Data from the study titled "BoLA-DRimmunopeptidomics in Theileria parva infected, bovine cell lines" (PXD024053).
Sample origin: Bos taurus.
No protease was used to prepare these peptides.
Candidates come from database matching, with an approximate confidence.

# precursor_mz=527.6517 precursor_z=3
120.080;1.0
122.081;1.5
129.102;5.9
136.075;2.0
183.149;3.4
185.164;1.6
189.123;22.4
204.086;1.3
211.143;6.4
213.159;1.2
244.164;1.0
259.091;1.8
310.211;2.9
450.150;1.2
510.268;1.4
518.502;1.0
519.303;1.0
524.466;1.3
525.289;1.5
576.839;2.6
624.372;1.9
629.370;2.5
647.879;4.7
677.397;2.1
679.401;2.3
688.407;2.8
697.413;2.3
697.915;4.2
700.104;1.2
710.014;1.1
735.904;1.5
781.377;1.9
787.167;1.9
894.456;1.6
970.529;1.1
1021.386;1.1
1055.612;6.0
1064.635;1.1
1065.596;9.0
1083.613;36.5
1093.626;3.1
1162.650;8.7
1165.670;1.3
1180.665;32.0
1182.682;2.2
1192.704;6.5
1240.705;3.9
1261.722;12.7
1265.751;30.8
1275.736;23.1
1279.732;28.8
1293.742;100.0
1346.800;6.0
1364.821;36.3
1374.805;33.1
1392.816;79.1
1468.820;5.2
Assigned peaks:
- 189.123: y(2)
- 259.091: b(2)
- 970.529: b(8)
- 1083.613: b(9)
- 1180.665: b(10)
- 1293.742: b(11)
- 1392.816: b(12)
- 1065.596: b(9)-H2O
- 1162.650: b(10)-H2O
- 1275.736: b(11)-H2O
- 1374.805: b(12)-H2O
- 1055.612: a(9)
- 1265.751: a(11)
- 1364.821: a(12)
- 183.149: IP-CO internal
- 185.164: LV-CO internal
- 211.143: IP internal
- 213.159: LV internal
- 310.211: PLV internal
Best candidate: EEVKRIQSIPLVIG
ID confidence: 0.90
Lower-ranked matches: none close
Modifications: none
Theoretical neutral mass: 1579.9297 Da
Precursor mass error: +2.2 ppm
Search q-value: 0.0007
Protein match: 26S proteasome regulatory subunit 6B (PSMC4, Q3T030)
Residues: 77-90
Observed mass: 1579.933 Da